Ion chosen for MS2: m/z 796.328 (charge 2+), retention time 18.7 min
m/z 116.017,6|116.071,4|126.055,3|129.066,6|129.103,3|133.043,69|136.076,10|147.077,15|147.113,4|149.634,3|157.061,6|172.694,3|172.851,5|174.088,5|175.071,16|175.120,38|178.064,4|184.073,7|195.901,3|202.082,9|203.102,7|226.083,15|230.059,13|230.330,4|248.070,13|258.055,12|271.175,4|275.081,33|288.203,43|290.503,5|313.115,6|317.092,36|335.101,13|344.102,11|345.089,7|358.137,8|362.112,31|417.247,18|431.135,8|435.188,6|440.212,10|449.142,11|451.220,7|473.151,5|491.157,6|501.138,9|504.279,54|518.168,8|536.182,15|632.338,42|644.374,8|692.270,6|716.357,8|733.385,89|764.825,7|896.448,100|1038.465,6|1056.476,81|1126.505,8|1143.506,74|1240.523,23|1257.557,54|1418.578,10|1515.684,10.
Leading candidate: SSC[+57.0215]NSC[+57.0215]YTQSELR, almost certain
Modifications: carbamidomethylation on C3 and carbamidomethylation on C6; Theoretical neutral mass: 1590.6403 Da; Cleavages seen: 11 of 12; Precursor neutral mass: 1590.641 Da
Peak labels: 133.04 [immonium C(cam)], 136.08 [immonium Y], 147.08 [a2], 157.06 [b2-H2O], 174.09 [internal NS-CO], 175.07 [b2], 175.12 [y1], 184.07 [internal NS-H2O], 202.08 [internal NS], 230.06 [internal SC[+57.0215]-H2O], 248.07 [internal SC[+57.0215]], 271.18 [y2-NH3], 275.08 [internal C[+57.0215]N], 288.20 [y2], 317.09 [b3-H2O], 335.10 [b3], 344.10 [internal SC[+57.0215]N-H2O], 362.11 [internal SC[+57.0215]N], 417.25 [y3], 431.14 [b4-H2O], 440.21 [y7-NH3++], 449.14 [b4], 504.28 [y4], 518.17 [b5-H2O], 536.18 [b5], 632.34 [y5], 716.36 [y6-NH3], 733.39 [y6], 896.45 [y7], 1038.47 [y8-H2O], 1056.48 [y8], 1143.51 [y9], 1240.52 [y10-NH3], 1257.56 [y10]

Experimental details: Proteolysis: trypsin. The fragments were produced by HCD.